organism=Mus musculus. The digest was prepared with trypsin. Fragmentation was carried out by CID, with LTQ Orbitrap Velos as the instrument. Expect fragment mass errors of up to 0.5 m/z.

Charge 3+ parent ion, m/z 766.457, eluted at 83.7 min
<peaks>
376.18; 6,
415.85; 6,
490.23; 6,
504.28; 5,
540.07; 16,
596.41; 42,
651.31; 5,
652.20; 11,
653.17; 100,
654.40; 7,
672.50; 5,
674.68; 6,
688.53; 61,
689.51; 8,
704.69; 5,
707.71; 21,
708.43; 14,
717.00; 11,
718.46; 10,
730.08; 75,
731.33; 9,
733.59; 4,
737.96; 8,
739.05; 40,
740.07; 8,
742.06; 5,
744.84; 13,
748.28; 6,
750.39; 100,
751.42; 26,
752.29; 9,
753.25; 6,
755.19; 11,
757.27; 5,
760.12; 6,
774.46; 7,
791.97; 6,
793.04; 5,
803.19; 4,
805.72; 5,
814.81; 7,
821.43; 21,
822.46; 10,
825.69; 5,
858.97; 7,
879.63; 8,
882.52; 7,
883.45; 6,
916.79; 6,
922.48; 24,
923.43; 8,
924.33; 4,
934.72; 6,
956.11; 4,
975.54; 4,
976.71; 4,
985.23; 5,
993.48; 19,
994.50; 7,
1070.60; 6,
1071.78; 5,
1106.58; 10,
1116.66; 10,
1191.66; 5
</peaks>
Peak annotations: 750.39 y8, 653.17 b10++ or y7, 730.08 b12-H2O++ or y15-H2O++, 688.53 b11++, 596.41 y6, 739.05 y15++ or b12++, 751.42 y8 isotope, 922.48 y10, 821.43 y9, 993.48 y11, 540.07 b8++, 822.46 y9 isotope, 1106.58 y12, 923.43 y10 isotope, 994.50 y11 isotope, 774.46 b13++, 651.31 b4, 1191.66 b9, 504.28 b7++, 985.23 b18++, 975.54 y11-H2O
ID: [TMT6plex]-RPPALGWALLATAPGPGLGPR [very high]
Chemical formula: C104[13C]4H174N29[15N]O25; Intensity explained: 65%; Backbone bonds with an ion: 10 of 20; Protein match: Peroxisomal ATPase PEX6 (Pex6, Q99LC9); Position in protein: 99-119; Species: Mus musculus; Precursor neutral mass: 2296.349 Da